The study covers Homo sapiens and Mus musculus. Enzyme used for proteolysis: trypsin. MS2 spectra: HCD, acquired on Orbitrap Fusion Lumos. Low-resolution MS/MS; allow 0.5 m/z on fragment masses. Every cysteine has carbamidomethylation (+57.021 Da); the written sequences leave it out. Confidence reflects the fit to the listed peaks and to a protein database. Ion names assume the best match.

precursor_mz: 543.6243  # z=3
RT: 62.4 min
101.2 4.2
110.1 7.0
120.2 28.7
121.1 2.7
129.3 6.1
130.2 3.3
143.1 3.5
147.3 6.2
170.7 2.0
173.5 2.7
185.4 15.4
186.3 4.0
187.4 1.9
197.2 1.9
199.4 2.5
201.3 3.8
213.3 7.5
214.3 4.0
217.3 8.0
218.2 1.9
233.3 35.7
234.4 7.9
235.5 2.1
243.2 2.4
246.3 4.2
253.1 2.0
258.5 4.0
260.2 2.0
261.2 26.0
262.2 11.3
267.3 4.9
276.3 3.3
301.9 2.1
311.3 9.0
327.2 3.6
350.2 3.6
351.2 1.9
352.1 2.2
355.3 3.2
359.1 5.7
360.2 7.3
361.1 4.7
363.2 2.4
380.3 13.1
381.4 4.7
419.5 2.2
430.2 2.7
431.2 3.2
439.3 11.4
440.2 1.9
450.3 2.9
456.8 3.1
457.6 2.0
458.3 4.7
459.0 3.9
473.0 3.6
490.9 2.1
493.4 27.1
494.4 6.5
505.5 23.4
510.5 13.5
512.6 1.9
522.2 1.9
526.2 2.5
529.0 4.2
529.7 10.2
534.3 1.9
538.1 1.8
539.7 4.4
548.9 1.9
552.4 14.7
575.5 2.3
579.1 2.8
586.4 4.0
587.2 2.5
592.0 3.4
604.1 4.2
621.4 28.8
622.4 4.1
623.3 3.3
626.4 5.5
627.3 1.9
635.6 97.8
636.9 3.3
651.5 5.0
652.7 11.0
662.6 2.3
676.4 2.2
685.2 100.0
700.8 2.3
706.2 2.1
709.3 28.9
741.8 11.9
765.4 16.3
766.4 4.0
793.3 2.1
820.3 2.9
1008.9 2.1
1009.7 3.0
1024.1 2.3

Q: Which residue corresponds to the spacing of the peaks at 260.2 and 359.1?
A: Here the gap is 98.9, a match for valine (V) with its residue mass of 99.1.

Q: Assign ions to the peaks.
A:
ion	m/z
y2	261.2
y3	360.2
y14^2+	765.4
b2	260.2
b3	359.1
b10^2+	529.7
b12^2+	635.6
b14^2+	741.8
b13^2+ or y13^2+	685.2

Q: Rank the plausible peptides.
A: VCVNDAGGQRVLVNK
How sure: 0.99

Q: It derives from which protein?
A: Semaphorin-3G (SEMA3G, Q9NS98, Homo sapiens), residues 269 to 283 (shared; other genes: 1).